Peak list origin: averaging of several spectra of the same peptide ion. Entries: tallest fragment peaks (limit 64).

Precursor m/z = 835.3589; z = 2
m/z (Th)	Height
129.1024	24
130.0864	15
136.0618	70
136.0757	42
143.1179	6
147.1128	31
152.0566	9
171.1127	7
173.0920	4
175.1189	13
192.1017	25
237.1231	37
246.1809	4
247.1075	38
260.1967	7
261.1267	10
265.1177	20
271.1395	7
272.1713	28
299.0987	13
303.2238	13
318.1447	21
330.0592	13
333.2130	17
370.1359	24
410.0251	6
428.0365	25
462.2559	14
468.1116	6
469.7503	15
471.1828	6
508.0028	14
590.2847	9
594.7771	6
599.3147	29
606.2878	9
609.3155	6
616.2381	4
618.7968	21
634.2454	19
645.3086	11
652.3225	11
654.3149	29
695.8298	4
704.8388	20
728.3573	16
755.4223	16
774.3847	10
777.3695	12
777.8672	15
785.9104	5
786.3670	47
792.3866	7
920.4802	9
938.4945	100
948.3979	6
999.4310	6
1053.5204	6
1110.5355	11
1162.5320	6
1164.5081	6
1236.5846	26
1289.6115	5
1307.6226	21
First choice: YTAGS[Phospho]GDPLEHESVK
Confidence: 99%
Not ruled out: n/a
PTMs: phosphorylation on S5; Theoretical neutral mass: 1668.7032 Da; Explained intensity: 60%; Cleavages seen: 10 of 14; Source protein: Phosphoglucosamine mutase (glmM, P31120); Residues: 378-392; Taxon: Escherichia coli; Residues the ladder does not order: Y1-T2, A3-S5, P8-L9
Marked peaks: 129.1024 is y(1)-H2O, 130.0864 is y(1)-NH3, 136.0757 is immonium Y, 147.1128 is y(1), 173.0920 is internal-TA, 237.1231 is a(2), 246.1809 is y(2), 247.1075 is b(2)-H2O, 265.1177 is b(2), 318.1447 is b(3)-H2O, 333.2130 is y(3), 462.2559 is y(4), 469.7503 is y(8)++, 590.2847 is y(11)-H3PO4++, 599.3147 is y(5), 606.2878 is internal-PLEHE, 618.7968 is y(12)-H3PO4++, 634.2454 is b(7)-H3PO4, 654.3149 is y(13)-H3PO4++, 704.8388 is y(14)-H3PO4++, 728.3573 is y(6), 786.3670 is prec-H3PO4++, 920.4802 is y(8)-H2O, 938.4945 is y(8), 1053.5204 is y(9), 1110.5355 is y(10), 1236.5846 is y(12)-H3PO4, 1307.6226 is y(13)-H3PO4

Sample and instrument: Source species: Escherichia coli. Acquired with HCD fragmentation.